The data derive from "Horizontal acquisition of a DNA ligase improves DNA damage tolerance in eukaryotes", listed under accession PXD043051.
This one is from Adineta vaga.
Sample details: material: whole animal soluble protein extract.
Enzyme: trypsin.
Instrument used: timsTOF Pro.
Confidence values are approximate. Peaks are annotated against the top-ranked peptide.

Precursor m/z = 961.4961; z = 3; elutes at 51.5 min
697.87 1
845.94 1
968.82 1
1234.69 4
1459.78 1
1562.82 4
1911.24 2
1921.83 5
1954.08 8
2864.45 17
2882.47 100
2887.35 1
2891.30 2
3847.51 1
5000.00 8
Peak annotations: 697.87 y12^2 | 845.94 y15^2 | 1234.69 y11 | 1562.82 y14 | 2882.47 prec
Match: QALTGNHGGSIGVQPAC[+57.0215]PGSHELNVILR (60%)
Measured neutral mass: 2881.466 Da